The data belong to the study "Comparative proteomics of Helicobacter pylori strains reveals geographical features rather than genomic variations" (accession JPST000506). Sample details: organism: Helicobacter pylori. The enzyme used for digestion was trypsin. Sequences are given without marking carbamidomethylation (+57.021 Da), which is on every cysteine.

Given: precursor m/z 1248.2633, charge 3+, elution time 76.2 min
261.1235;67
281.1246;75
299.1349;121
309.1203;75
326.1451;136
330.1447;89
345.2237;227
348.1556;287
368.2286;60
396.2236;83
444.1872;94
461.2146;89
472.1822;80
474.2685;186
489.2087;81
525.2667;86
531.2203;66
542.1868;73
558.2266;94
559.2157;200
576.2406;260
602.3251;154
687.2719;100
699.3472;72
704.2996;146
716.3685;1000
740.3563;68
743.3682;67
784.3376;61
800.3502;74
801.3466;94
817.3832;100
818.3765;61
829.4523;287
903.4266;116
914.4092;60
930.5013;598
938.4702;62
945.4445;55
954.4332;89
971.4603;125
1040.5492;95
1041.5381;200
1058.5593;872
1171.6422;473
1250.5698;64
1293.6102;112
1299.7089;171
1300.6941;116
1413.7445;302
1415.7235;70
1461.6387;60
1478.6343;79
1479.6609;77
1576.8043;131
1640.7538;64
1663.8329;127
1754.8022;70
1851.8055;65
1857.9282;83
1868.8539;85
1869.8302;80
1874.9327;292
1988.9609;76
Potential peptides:
1. NNPYSPQGIETNYYLNPNSYNQIQTINQELGR (prob. 0.98)
Mods: none
Formula: C163H244N46O56
Share of listed intensity explained: 83%
Bond coverage: 19 of 31
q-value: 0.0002
Residues the ladder does not order: N1-P3, P6-Q7, G8-I9, E10-L15, P17-N18, L30-R32
Fragment ions: y6 716.3685, y9 1058.5593, y8 930.5013, y10 1171.6422, y12 1413.7445, y16 1874.9327, internal-PYS 348.1556, y7 829.4523, b5 576.2406, y3 345.2237, y9-NH3 1041.5381, b5-NH3 559.2157, y4 474.2685, y11 1299.7089, y5 602.3251, internal-PNSYNQ 704.2996, b3 326.1451, y13 1576.8043, y14 1663.8329, b9 971.4603, internal-PNS 299.1349, y11+i 1300.6941, y9-H2O 1040.5492, b5-H2O 558.2266, b7 801.3466, internal-PYS-H2O 330.1447, a4 461.2146, b9-NH3 954.4332, internal-PQGIE 525.2667, b16 1868.8539, internal-PQGI 396.2236, b4 489.2087, b16+i 1869.8302, b4-NH3 472.1822, y17 1988.9609, b3-NH3 309.1203, internal-PNS-H2O 281.1246, y6-NH3 699.3472, b15 1754.8022, internal-PY 261.1235, b16-NH3 1851.8055, b13-NH3 1461.6387